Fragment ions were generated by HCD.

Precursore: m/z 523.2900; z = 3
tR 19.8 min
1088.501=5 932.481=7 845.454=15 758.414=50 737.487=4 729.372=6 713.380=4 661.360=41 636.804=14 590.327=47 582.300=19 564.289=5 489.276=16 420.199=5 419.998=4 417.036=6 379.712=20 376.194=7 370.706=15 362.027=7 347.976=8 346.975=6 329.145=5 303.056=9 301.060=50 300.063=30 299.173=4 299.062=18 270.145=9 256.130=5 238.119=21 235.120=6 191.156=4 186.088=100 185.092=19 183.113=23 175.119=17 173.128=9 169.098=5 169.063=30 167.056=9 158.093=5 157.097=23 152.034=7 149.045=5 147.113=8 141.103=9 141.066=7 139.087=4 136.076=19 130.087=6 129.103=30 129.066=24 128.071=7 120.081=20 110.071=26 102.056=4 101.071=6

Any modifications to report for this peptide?
Modifications to report: none.

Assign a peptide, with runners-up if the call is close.
1. HVRSRSSPATADKR [highly likely, 90%]

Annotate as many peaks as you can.
Imm-H 110.07 | y1-NH3 158.09 | y1 175.12 | internal SPA-H2O 238.12 | internal SPA 256.13 | internal PAT 270.15 | y7-H2O^2+ 370.71 | y7^2+ 379.71 | y4 489.28 | y5 590.33 | y6 661.36 | y7 758.41 | y8 845.45 | y9 932.48

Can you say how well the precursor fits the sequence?
The m/z should be 523.2852 in theory, so the error is +9.1 ppm.

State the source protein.
Protein Shroom3 (SHROOM3, Q8TF72), residues 1237 to 1250.

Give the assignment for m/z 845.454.
m/z 845.454 is labelled y8, which refers to the last 8 residues (SPATADKR), charge 1+.